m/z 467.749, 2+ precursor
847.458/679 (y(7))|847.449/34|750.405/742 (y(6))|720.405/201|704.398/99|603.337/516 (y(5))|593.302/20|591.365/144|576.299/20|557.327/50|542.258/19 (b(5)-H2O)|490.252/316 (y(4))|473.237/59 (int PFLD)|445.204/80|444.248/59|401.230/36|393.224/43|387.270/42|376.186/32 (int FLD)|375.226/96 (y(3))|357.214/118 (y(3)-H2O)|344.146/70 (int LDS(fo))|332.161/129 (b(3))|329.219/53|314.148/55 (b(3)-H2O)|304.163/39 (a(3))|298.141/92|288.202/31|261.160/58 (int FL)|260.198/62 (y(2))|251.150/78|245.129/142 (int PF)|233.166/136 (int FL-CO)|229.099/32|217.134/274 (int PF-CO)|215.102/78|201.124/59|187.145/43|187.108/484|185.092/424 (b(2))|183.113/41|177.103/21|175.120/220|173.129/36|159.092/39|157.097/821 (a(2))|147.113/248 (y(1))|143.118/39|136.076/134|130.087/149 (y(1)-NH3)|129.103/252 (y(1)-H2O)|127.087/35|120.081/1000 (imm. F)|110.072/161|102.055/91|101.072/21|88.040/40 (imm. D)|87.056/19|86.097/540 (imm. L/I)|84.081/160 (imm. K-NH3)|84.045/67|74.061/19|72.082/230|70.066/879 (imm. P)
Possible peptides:
  SPFLDS(fo)LK (fairly confident, 90%)
Molecular formula: C43H67N9O14
Monoisotopic mass: 933.4807 Da
Matched intensity: 73%
Cleavages seen: 7 of 7
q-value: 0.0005
Species: Sordaria macrospora
Observed mass: 933.483 Da
Residues whose order the peaks leave open: none

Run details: The sample material stems from Sordaria macrospora. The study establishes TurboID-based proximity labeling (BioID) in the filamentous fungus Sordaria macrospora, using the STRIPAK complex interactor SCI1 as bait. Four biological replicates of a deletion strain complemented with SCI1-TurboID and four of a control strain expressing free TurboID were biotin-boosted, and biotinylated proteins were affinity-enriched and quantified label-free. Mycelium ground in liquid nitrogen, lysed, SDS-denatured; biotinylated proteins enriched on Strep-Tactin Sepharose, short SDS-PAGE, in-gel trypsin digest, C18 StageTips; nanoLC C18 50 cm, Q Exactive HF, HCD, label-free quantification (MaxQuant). Recorded for this sample: material: mycelium; medium: Sordaria Westergaard's medium with 50 nM biotin and 40 mg/L arginine; time: 4 days growth; treatment: biotin boost 10 µM, 30 min; extract: biotin affinity purification (Strep-Tactin). Enzyme: trypsin. What were the spectra measured on? Q Exactive HF. The software merged each recognised isotope cluster into one peak at charge 1.